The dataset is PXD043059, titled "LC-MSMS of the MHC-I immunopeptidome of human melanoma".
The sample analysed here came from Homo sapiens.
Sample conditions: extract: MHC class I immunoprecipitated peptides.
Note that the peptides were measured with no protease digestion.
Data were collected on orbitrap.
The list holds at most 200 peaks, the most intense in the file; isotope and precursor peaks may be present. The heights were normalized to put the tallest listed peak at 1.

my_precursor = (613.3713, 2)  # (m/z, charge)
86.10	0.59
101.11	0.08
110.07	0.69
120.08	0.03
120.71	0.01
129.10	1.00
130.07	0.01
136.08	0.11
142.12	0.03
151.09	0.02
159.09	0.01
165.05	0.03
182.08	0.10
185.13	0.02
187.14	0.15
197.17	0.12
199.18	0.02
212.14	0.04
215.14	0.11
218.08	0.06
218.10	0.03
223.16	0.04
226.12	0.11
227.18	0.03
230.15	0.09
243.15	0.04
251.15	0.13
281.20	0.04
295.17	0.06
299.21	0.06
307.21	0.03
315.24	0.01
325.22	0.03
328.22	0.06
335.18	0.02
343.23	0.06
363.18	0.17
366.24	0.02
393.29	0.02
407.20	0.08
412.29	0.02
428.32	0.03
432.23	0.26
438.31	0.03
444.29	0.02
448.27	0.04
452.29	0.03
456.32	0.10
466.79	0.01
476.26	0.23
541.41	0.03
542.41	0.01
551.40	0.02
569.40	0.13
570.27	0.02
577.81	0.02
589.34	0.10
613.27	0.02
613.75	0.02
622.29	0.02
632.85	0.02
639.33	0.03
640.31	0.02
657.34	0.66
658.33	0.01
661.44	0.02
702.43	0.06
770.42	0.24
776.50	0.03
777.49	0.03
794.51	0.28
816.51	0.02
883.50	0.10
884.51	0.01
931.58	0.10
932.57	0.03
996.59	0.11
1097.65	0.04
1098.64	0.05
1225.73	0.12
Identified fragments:
ion	m/z
y1+ +Y	182.08
y2+ +L	295.17
y3+ +H	432.23
y5+ +PQ	657.34
y6+ +L	770.42
y7+ +I	883.50
y8+ +I	996.59
y9+ +T	1097.65
b2+ +KT	230.15
b3+ +I	343.23
b4+ +I	456.32
b5+ +L	569.40
b7+ +PQ	794.51
b8+ +H	931.58
y5-NH3+	640.31
b2-H2O+	212.14
b3-H2O+	325.22
b4-H2O+	438.31
b5-H2O+	551.40
b7-H2O+	776.50
b7-NH3+	777.49
a1+	101.11
a3+	315.24
a4+	428.32
a5+	541.41
prec+	1225.73
internal TI-CO	187.14
internal II-CO	199.18
internal TI	215.14
internal HL-CO	223.16
internal PQ	226.12
internal II	227.18
internal HL	251.15
internal TII	328.22
internal PQH	363.18
internal ILPQ	452.29
internal LPQH	476.26
L/I immonium	86.10
H immonium	110.07
Y immonium	136.08
a5+ isotope	542.41
y7+ isotope	884.51
Suggested sequence: KTIILPQHLY
ID confidence: firm, 99%
Formula: C59H96N14O14
Theoretical neutral mass: 1224.7230 Da
Precursor mass error: +4.1 ppm
Bonds covered: 8 of 9
Source protein: (E3-independent) E2 ubiquitin-conjugating enzyme (UBE2O, Q9C0C9)
Location: 699-708
Organism: Homo sapiens
Residues whose order the peaks leave open: P6-Q7